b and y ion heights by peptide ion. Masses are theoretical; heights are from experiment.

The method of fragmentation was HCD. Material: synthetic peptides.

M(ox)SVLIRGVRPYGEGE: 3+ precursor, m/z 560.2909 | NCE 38
148.06  539 "y1",
205.08  519 "y2",
235.07  130 "b2",
334.14  90 "b3",
391.15  20 "y4",
554.21  10 "y5",
560.28  100 "y10(2+)",
616.82  250 "y11(2+)",
651.26  110 "y6",
673.36  999 "y12(2+)",
722.90  609 "y13(2+)",
737.90  60 "b13(2+)",
766.41  699 "b14(2+)",
807.36  30 "y7",
906.43  10 "y8",
963.45  120 "y9"

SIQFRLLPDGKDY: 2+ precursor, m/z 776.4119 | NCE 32
182.08  70 "y1",
201.12  110 "b2",
297.11  80 "y2",
329.18  80 "b3",
425.20  80 "y3",
482.22  200 "y4",
597.25  30 "y5",
628.36  20 "b11(2+)",
632.35  120 "b5",
676.35  60 "y11(2+)",
685.88  509 "b12(2+)",
694.30  470 "y6",
732.90  10 "y12(2+)",
745.44  160 "b6",
807.39  40 "y7",
858.52  999 "b7",
955.57  20 "b8",
1070.60  330 "b9",
1076.57  20 "y9",
1127.62  140 "b10",
1223.64  60 "y10",
1255.72  40 "b11",
1351.70  70 "y11"

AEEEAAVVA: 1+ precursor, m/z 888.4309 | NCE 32
189.12  70 "y2",
201.09  619 "b2",
330.13  929 "b3",
459.17  370 "b4",
530.21  609 "b5",
601.25  999 "b6",
700.31  290 "b7"

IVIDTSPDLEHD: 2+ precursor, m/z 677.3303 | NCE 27
134.04  20 "y1",
213.16  949 "b2",
271.10  110 "y2",
326.24  70 "b3",
363.16  20 "y6(2+)",
400.15  40 "y3",
441.27  90 "b4",
513.23  50 "y4",
542.32  40 "b5",
571.25  100 "y10(2+)",
620.79  40 "y11(2+)",
725.31  450 "y6",
812.34  280 "y7",
913.39  340 "y8",
1028.42  629 "y9",
1141.50  999 "y10",
1240.57  70 "y11"

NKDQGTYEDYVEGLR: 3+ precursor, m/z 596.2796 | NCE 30
175.12  130 "y1",
243.15  20 "b2",
287.17  20 "y5(2+)",
288.20  20 "y2",
322.65  10 "b6(2+)",
345.22  470 "y3",
358.17  60 "b3",
368.70  10 "y6(2+)",
474.27  999 "y4",
486.23  70 "b4",
526.22  80 "b9(2+)",
543.25  40 "b5",
573.34  819 "y5",
644.30  220 "b6",
736.40  410 "y6",
807.36  140 "b7",
851.43  579 "y7",
936.41  50 "b8",
980.47  310 "y8",
1051.43  250 "b9",
1143.53  80 "y9",
1214.50  90 "b10"

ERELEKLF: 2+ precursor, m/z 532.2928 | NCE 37
166.09  470 "y1",
279.17  180 "y2",
286.15  80 "b2",
393.21  30 "b6(2+)",
407.27  30 "y3",
415.19  100 "b3",
449.75  490 "b7(2+)",
467.77  20 "y7(2+)",
528.28  260 "b4",
657.32  919 "b5",
785.42  999 "b6",
898.50  60 "b7"

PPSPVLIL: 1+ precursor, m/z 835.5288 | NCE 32
195.11  110 "b2",
282.14  500 "b3",
358.27  30 "y3",
379.20  40 "b4",
478.27  519 "b5",
554.39  290 "y5",
591.35  999 "b6",
641.42  40 "y6",
704.43  799 "b7",
738.48  140 "y7"

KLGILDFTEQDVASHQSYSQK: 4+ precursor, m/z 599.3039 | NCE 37
147.11  555 "y1",
242.19  95 "b2",
275.17  174 "y2",
299.21  95 "b3",
362.20  397 "y3",
412.29  317 "b4",
439.21  254 "y7(2+)",
482.73  317 "y8(2+)",
518.25  349 "y9(2+)",
525.27  143 "y4",
525.38  222 "b5",
567.78  286 "y10(2+)",
612.30  397 "y5",
625.29  333 "y11(2+)",
640.40  999 "b6",
689.32  143 "y12(2+)",
740.36  301 "y6",
753.84  79 "y13(2+)",
787.47  476 "b7",
804.37  79 "y14(2+)",
877.42  270 "y7",
888.52  206 "b8",
964.45  444 "y8",
1017.56  63 "b9",
1035.49  397 "y9",
1134.55  95 "y10",
1249.58  111 "y11"

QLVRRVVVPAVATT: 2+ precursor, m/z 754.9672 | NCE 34
120.07  198 "y1",
221.11  472 "y2",
242.15  648 "b2",
292.15  44 "y3",
341.22  99 "b3",
391.22  154 "y4",
426.28  154 "b7(2+)",
475.82  384 "b8(2+)",
497.32  88 "b4",
524.34  220 "b9(2+)",
559.31  384 "y6",
559.86  999 "b10(2+)",
609.40  834 "b11(2+)",
634.40  44 "y12(2+)",
644.91  867 "b12(2+)",
653.42  66 "b5",
658.38  66 "y7",
690.94  66 "y13(2+)",
695.44  637 "b13(2+)",
950.63  99 "b8",
1012.61  99 "y10",
1217.78  55 "b11"

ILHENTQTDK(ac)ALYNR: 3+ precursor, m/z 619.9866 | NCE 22
175.12  20 "y1",
227.18  10 "b2",
283.16  70 "y4(2+)",
289.16  150 "y2",
318.68  20 "y5(2+)",
354.69  20 "b6(2+)",
403.73  220 "y6(2+)",
418.72  120 "b7(2+)",
452.23  819 "y3",
461.24  130 "y7(2+)",
469.24  100 "b8(2+)",
511.77  160 "y8(2+)",
526.75  160 "b9(2+)",
565.31  869 "y4",
607.32  20 "b5",
611.81  669 "b10(2+)",
636.35  999 "y5",
647.33  609 "b11(2+)",
703.87  180 "b12(2+)",
708.37  80 "b6",
785.40  20 "b13(2+)",
806.45  310 "y6",
816.39  60 "y13(2+)",
836.43  200 "b7",
921.48  230 "y7",
937.47  110 "b8",
1022.53  180 "y8",
1052.50  170 "b9",
1222.61  20 "b10",
1293.64  80 "b11"

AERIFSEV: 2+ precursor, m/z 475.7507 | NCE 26
118.09  370 "y1",
201.09  20 "b2",
247.13  40 "y2",
309.17  10 "b5(2+)",
334.16  40 "y3",
352.69  30 "b6(2+)",
357.19  70 "b3",
417.21  40 "b7(2+)",
470.27  80 "b4",
617.34  360 "b5",
704.37  360 "b6",
750.41  50 "y6",
833.42  999 "b7",
879.46  20 "y7"